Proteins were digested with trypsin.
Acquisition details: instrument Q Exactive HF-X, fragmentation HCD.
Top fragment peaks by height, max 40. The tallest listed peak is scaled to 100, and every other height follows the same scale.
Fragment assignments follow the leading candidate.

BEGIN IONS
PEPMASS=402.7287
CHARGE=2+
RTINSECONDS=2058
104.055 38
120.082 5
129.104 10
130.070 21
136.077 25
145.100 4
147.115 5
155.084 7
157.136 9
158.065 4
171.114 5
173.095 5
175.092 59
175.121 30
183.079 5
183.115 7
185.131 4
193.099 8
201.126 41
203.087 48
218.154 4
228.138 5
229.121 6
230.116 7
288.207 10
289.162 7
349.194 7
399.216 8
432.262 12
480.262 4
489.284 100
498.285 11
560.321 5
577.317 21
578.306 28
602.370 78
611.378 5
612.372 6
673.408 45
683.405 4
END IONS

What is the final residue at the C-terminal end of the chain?
That is arginine (R).

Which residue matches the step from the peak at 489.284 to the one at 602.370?
Between the peaks lies a gap of 113.086, matching leucine or isoleucine (L/I), for which the residue mass is 113.084.

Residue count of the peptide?
Number of residues: 8.

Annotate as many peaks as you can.
y1 +R: 175.12
y4 +SAV: 432.26
y5 +G: 489.28
y6 +I: 602.37
y7 +A: 673.41
b2 +MA: 203.09
a2: 175.09
internal AI-CO: 157.14
internal IG: 171.11
internal AI: 185.13
immonium M: 104.06

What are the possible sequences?
MAIGSAVR, 99%

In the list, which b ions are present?
b2.

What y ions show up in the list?
y1, y4, y5, y6 and y7.

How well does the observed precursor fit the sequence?
Error +13.0 ppm vs. calculated m/z 402.7235.

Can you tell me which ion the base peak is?
m/z 489.284 = y5; the last 5 residues (GSAVR), charge 1+.